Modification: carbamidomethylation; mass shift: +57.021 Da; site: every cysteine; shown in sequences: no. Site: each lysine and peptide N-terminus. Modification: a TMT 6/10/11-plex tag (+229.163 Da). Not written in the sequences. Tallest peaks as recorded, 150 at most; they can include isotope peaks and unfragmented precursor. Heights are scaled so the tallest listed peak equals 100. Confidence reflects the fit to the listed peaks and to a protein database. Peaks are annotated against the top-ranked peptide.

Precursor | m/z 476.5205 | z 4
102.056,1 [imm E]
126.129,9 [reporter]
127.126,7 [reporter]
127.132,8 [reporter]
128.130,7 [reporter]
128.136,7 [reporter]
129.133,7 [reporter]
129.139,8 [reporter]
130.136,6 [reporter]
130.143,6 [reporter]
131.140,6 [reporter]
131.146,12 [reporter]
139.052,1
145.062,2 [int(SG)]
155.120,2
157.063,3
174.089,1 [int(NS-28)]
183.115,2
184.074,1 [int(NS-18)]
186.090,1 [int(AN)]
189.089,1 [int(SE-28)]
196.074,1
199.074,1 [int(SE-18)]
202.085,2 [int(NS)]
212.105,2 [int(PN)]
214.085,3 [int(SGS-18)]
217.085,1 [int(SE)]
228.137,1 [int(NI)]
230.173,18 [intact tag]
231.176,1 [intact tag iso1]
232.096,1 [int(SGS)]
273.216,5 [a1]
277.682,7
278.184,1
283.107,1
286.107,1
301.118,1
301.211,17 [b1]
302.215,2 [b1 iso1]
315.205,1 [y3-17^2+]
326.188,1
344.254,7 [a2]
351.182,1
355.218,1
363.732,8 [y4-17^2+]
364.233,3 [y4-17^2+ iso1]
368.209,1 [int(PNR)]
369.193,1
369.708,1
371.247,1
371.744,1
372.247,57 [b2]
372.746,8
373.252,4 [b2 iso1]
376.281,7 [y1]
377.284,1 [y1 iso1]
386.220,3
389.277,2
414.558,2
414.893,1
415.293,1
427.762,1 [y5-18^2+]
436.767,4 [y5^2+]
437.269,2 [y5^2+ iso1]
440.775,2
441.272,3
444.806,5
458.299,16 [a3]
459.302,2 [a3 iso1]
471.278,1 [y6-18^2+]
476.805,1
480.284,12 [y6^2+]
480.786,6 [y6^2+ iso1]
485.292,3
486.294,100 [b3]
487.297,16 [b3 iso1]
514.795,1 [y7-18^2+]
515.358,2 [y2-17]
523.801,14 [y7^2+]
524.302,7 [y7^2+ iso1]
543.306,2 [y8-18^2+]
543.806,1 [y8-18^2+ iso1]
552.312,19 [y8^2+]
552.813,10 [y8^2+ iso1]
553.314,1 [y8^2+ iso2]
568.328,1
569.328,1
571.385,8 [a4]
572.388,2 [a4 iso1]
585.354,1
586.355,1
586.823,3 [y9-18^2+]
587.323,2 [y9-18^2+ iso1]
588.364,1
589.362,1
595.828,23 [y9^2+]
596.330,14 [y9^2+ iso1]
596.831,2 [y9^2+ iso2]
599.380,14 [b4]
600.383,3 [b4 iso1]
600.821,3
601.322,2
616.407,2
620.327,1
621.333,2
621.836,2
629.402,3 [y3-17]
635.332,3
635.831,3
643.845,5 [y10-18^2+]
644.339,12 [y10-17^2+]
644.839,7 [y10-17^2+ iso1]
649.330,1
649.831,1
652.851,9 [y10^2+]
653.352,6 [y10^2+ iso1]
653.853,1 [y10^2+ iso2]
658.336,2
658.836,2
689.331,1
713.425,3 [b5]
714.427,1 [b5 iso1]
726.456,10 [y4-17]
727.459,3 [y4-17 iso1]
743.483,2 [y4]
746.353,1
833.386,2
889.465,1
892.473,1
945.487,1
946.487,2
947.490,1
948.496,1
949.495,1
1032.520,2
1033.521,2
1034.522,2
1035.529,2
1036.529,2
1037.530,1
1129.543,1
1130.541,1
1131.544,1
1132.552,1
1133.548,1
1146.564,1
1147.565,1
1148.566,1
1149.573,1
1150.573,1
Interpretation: AANINSGSSEPNRK [99%]
Formula: C73[13C]8H137N23[15N]2O27 | Error: +10.7 ppm | Matched intensity: 83% | Bonds covered: 11 of 13 | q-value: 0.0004 | Species: Desulfitobacterium hafniense | Residues the ladder does not order: P11-R13

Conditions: Sample species: Desulfitobacterium hafniense DCB-2. Protease: trypsin. Peptides were fragmented with HCD and the spectra were recorded on Orbitrap Fusion Lumos.